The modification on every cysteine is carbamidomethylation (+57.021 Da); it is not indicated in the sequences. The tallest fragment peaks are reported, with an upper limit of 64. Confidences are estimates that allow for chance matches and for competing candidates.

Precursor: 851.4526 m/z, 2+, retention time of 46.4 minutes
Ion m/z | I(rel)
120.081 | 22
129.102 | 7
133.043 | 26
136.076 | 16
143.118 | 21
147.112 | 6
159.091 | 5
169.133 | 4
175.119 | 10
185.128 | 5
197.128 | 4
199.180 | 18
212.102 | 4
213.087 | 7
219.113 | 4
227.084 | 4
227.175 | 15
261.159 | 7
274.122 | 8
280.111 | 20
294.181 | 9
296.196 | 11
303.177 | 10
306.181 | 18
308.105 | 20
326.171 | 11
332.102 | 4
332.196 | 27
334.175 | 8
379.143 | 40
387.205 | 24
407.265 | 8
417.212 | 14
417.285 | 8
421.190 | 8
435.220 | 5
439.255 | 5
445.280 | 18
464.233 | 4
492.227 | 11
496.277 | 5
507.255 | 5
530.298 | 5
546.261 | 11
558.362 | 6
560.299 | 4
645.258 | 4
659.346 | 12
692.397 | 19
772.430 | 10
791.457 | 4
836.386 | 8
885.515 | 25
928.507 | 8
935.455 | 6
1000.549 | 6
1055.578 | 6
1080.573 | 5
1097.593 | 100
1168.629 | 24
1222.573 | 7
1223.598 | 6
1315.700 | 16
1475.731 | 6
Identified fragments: imm. F (120.081), imm. C(cam) (133.043), y1 (175.119), a2 (199.180), b2 (227.175), y2 (303.177), internal-PDL (326.171), internal-CFA (379.143), b3 (387.205), internal-LCF (421.190), internal-PDLI (439.255), internal-LCFA (492.227), y4 (546.261), y5 (659.346), y6 (772.430), y7 (885.515), y8 (1000.549), y9-NH3 (1080.573), y9 (1097.593), y10 (1168.629), y11 (1315.700), y12 (1475.731)
Sequence: LLCFAPDLIINEQR
Estimated confidence: 99%
Other possibilities: none in contention
PTMs: only the fixed ones | Mass error: -0.8 ppm | Explained intensity: 53% | Bonds covered: 11 of 13 | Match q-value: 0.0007 | Source protein: Glucocorticoid receptor (NR3C1, P04150) | Location: 620-633 | Taxon: Homo sapiens | Specificity: one end was not made by the enzyme | Order not shown by the fragments: N11-E12

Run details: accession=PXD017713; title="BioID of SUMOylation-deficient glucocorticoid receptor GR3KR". This one is from Homo sapiens. Biotinylated proteins purified on Strep-Tactin beads, eluted with biotin, reduced, alkylated, trypsin digested, C18 cleanup; nanoLC C18 60-min gradient on Orbitrap Elite, DDA top20 CID in ion trap. Recorded for this sample: strain: Flp-In 293 T-REx; material: cells; genotype: BirA*-GR3KR SUMOylation-deficient glucocorticoid receptor (K277,293,703R), tetracycline-inducible; treatment: dexamethasone; time: 6 h; extract: Strep-Tactin biotin pull-down. The enzyme used for digestion was trypsin. For these measurements the instrument was LTQ Orbitrap Elite and fragmentation was done by HCD.